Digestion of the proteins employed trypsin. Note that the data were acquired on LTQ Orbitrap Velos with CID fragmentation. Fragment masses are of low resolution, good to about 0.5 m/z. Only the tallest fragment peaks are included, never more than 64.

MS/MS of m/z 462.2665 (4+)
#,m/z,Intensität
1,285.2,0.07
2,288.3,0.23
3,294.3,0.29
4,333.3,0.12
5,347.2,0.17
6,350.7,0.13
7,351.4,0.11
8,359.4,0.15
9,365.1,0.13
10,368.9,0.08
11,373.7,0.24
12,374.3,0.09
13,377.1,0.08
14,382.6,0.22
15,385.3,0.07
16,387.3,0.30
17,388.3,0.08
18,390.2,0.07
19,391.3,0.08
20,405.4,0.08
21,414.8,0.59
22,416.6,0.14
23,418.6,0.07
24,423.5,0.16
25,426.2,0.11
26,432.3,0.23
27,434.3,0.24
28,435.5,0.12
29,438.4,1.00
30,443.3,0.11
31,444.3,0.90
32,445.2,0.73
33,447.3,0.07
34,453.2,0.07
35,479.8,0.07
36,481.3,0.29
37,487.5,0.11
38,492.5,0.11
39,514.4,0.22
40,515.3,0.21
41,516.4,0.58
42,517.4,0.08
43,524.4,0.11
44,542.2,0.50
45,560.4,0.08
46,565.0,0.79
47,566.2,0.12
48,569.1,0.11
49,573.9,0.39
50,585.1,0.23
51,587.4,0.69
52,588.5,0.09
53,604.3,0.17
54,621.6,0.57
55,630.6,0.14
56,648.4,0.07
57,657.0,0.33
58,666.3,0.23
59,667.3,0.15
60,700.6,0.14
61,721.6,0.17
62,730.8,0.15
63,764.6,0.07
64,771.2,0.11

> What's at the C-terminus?
Arginine, written R.

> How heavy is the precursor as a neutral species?
With 1.00728 as the proton mass, (m/z − 1.00728) × 4 = 1845.037 Da.

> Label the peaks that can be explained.
565.0,b11-18(2+)
587.4,y5
516.4,y4
621.6,b12-18(2+)
542.2,y10(2+)
573.9,b11(2+)
387.3,y3
666.3,b13(2+)
432.3,b8(2+)
288.3,y2
730.8,b14(2+)
700.6,y6
630.6,b12(2+)
524.4,b10(2+)
492.5,y9(2+)
588.5,y5 M+1
517.4,y4 M+1
388.3,y3 M+1
764.6,b7
479.8,b9-18(2+)

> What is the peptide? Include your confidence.
SKDFNTAVLAVLAEVIR
Certainty: very high, 99%

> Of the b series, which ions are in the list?
b7, b8, b10, b11, b12, b13 and b14.

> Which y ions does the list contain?
y2, y3, y4, y5, y6, y9 and y10.

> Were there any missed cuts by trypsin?
Cleavage did not occur after K2; the total is 1.